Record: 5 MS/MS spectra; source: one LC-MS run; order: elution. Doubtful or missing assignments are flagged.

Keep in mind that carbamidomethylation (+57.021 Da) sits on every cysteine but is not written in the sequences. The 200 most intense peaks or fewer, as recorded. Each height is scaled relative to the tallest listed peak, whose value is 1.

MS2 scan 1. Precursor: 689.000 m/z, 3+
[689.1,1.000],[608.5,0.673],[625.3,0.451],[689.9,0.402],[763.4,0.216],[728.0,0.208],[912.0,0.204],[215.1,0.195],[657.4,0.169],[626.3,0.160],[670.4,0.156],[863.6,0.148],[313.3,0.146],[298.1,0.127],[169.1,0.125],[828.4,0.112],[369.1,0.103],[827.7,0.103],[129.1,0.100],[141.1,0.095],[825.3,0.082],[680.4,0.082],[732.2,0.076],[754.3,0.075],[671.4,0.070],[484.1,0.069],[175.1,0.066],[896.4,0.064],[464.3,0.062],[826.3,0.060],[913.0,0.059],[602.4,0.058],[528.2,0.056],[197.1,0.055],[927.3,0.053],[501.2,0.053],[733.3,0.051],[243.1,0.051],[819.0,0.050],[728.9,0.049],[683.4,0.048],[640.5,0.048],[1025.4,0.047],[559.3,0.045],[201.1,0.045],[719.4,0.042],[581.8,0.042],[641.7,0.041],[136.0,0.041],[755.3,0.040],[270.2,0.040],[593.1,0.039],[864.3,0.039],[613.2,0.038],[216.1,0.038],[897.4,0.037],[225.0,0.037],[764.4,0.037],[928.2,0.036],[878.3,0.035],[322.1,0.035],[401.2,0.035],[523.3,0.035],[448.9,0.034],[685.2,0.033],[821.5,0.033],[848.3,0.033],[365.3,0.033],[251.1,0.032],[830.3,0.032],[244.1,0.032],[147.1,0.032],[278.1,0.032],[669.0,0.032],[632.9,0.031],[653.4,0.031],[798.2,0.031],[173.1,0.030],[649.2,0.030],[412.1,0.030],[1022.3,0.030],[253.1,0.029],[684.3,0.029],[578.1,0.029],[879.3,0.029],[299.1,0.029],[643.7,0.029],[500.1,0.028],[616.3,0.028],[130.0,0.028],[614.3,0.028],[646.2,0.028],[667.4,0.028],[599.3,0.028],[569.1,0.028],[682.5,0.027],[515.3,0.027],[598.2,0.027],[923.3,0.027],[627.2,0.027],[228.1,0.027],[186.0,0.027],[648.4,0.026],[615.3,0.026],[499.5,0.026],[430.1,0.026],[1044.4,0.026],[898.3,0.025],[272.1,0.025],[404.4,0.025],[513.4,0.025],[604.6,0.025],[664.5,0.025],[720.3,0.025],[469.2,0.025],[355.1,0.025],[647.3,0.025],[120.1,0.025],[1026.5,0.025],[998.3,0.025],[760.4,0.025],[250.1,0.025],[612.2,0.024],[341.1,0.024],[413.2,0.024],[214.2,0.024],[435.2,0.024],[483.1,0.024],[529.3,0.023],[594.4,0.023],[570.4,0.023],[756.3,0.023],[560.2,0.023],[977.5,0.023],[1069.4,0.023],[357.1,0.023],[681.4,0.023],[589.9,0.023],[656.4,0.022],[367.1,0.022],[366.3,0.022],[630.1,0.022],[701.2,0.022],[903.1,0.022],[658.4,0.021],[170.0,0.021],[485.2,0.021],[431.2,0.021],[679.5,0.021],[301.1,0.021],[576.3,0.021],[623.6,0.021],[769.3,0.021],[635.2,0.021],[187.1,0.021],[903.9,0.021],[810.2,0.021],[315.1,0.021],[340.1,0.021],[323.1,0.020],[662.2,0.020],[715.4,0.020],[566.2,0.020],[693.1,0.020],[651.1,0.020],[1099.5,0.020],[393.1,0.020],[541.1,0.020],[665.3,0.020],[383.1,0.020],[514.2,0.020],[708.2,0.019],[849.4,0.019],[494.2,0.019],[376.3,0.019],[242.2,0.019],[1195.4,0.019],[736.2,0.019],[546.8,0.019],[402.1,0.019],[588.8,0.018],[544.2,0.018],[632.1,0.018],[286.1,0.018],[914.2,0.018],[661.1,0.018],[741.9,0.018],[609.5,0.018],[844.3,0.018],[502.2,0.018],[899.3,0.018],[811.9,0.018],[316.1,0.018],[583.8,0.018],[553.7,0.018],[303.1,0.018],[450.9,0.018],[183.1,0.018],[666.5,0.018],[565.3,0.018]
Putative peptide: not identified

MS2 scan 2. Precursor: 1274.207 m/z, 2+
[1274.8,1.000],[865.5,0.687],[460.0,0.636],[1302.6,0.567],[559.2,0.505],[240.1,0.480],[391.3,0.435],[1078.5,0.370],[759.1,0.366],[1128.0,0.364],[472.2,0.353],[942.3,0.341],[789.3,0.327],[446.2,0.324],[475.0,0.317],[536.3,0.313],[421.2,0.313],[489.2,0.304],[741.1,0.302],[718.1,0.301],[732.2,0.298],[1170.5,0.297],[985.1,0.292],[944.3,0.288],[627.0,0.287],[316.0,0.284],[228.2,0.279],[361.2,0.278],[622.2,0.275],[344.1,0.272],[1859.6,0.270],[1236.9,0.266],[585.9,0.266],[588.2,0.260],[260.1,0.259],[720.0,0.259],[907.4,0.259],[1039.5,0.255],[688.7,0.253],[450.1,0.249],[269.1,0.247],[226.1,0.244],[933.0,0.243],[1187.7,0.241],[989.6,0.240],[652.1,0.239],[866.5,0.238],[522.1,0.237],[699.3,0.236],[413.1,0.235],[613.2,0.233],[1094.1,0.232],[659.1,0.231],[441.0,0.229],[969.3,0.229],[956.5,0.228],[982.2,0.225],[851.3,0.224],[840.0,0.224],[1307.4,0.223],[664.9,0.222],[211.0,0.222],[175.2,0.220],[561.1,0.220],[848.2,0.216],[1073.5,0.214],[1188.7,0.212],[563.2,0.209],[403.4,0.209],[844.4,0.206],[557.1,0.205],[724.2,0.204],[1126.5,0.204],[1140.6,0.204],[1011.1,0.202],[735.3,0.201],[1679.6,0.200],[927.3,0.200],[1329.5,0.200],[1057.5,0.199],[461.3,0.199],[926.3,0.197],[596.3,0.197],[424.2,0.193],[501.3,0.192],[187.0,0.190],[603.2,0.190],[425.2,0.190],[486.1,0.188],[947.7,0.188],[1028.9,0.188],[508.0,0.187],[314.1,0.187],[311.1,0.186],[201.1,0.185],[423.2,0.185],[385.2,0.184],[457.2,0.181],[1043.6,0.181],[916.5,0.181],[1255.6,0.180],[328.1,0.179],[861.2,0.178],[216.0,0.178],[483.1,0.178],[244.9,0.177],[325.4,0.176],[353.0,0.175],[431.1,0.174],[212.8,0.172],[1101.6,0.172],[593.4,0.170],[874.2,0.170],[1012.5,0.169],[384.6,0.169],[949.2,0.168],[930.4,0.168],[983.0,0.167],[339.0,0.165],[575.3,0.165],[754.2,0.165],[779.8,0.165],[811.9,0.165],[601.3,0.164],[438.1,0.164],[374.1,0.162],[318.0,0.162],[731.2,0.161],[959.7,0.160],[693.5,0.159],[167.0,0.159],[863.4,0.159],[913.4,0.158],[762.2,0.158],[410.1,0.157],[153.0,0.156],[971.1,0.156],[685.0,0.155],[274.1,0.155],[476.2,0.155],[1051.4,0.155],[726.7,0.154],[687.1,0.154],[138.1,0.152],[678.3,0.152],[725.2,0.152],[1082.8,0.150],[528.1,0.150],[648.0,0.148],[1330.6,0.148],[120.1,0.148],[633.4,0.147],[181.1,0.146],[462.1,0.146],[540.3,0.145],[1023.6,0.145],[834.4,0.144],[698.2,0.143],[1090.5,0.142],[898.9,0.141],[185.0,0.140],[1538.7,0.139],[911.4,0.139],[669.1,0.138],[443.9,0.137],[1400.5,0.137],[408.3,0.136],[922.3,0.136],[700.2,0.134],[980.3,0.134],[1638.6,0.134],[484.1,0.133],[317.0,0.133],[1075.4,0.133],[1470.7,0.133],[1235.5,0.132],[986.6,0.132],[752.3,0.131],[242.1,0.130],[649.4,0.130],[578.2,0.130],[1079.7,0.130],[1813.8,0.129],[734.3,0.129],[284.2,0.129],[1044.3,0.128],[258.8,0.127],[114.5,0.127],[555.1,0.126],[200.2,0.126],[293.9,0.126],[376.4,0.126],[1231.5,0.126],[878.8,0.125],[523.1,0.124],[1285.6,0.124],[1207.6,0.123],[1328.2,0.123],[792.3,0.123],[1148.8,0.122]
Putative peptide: unknown

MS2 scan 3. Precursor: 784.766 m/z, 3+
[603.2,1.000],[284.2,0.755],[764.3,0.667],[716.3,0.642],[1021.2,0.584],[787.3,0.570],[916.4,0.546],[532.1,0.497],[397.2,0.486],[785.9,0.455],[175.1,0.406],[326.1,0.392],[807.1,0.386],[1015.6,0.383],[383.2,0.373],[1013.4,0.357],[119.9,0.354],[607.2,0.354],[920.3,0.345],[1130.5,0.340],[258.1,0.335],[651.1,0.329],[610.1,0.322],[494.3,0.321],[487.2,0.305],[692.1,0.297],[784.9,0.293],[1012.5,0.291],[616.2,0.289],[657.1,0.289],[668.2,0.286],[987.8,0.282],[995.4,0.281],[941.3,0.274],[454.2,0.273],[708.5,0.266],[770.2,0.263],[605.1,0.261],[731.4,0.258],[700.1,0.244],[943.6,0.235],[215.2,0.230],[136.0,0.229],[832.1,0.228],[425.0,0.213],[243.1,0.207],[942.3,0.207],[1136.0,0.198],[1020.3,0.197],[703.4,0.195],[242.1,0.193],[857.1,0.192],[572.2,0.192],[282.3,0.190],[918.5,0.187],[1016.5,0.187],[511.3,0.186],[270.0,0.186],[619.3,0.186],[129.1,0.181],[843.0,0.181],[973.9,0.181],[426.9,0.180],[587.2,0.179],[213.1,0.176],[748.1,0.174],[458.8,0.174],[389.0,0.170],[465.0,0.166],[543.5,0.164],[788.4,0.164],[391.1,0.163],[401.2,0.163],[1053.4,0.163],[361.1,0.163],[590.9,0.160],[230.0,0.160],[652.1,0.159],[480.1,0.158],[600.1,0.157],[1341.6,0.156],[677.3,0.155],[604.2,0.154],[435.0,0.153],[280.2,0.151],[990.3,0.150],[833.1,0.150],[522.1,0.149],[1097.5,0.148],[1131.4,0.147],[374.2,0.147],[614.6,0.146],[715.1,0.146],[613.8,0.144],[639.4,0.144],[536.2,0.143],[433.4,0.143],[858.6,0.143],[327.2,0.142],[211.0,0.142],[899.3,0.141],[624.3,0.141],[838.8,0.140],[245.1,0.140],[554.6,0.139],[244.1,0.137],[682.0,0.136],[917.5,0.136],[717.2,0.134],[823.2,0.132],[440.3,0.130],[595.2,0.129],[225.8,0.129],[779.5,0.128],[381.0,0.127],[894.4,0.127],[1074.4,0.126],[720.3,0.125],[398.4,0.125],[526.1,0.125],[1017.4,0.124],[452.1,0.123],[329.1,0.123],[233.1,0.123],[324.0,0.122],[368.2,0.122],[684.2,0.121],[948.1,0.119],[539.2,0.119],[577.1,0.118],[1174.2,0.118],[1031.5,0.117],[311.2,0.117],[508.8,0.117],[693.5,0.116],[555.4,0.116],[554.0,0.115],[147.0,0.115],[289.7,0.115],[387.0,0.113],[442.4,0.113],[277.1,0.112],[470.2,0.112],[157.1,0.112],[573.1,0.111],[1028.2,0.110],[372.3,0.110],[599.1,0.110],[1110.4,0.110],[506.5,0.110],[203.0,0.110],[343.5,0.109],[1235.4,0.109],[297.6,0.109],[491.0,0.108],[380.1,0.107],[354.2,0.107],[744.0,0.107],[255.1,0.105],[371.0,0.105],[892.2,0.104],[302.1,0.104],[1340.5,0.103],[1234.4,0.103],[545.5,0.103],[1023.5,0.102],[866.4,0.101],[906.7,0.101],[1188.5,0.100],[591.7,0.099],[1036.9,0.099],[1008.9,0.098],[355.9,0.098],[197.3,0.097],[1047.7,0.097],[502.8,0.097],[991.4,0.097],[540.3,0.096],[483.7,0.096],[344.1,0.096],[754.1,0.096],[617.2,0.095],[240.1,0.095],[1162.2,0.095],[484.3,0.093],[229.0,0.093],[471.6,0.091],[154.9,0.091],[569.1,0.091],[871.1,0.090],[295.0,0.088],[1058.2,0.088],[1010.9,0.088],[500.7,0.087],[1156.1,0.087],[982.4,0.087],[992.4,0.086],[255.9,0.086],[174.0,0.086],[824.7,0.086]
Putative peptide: no peptide assigned

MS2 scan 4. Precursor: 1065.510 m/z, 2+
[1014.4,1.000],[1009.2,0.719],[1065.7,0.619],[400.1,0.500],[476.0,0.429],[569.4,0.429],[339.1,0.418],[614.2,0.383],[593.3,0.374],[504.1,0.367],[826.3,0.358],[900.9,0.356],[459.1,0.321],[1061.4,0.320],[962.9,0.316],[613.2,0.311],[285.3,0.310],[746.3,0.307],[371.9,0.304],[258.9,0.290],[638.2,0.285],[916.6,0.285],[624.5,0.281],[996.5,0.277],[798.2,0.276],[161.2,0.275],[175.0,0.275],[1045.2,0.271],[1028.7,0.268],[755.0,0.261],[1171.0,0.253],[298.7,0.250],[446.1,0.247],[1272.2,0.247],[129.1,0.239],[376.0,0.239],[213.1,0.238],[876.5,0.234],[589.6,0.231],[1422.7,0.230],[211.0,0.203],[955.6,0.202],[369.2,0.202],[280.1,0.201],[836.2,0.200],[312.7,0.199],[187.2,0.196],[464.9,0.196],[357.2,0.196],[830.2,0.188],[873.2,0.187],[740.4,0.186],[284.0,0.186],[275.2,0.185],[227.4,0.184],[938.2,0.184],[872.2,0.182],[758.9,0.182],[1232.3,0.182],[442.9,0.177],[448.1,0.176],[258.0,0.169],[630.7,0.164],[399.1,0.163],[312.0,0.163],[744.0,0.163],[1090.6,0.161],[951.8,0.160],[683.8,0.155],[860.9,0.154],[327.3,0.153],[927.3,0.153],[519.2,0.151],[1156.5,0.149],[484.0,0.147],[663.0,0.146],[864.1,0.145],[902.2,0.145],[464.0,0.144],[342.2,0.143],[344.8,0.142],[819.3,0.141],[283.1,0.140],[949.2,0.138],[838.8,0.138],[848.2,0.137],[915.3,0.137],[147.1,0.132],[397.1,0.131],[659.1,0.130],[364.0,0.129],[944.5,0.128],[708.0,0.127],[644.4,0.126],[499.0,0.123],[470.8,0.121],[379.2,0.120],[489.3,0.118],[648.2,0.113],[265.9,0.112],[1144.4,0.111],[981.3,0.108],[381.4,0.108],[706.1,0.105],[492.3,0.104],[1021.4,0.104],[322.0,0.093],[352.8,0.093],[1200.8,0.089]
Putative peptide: unidentified

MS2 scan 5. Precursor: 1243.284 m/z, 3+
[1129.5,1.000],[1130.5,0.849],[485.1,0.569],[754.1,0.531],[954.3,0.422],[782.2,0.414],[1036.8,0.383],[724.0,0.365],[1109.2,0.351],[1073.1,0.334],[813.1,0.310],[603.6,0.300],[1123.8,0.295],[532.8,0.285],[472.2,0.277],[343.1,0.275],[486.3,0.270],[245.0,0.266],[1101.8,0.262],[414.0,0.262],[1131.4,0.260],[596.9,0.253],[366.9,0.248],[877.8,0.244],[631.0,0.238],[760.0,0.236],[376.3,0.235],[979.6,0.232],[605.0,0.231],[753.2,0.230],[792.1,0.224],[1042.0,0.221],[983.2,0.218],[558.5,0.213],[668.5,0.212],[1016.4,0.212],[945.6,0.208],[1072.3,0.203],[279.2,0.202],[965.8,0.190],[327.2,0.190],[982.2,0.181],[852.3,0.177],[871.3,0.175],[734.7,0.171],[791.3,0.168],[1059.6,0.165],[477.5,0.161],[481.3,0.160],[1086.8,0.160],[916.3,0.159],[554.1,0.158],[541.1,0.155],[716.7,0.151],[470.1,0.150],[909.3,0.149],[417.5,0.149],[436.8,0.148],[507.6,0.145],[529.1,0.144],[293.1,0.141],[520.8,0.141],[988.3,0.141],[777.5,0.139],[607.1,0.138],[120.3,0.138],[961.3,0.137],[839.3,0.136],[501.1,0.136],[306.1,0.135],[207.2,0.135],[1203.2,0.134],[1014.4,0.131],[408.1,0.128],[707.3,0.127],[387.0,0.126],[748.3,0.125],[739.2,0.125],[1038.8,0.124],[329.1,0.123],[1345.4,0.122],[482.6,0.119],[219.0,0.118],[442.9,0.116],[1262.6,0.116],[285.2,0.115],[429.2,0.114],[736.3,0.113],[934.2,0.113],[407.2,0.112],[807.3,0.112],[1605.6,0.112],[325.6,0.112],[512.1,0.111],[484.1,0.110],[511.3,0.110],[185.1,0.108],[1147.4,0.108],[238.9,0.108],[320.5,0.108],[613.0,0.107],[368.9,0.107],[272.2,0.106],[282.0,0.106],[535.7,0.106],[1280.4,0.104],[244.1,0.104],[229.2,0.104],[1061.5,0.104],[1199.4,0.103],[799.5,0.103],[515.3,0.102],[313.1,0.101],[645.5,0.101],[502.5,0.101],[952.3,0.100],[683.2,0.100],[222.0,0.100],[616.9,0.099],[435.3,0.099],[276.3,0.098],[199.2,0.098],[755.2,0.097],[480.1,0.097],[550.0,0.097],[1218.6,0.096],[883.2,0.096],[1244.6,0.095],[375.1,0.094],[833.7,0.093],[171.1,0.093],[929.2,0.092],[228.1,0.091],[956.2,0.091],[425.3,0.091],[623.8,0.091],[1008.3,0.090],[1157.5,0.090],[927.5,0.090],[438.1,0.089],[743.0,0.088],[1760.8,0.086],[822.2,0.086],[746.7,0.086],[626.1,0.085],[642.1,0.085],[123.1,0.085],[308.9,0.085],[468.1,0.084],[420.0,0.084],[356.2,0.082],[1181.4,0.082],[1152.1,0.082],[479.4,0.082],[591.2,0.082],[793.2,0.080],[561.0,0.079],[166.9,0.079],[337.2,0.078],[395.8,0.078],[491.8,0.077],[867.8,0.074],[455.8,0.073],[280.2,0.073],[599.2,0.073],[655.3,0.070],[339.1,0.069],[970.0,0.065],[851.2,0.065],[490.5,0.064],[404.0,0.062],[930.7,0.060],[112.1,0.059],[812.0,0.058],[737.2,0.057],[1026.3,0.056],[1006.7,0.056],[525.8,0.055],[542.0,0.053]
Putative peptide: no confident match

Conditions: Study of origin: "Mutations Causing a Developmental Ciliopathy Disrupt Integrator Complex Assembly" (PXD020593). Organisms in this study: Drosophila melanogaster and Homo sapiens. Sample details: strain: S2. For digestion, trypsin was used. Acquired on Orbitrap Fusion. Fragment tolerance: 0.5 m/z.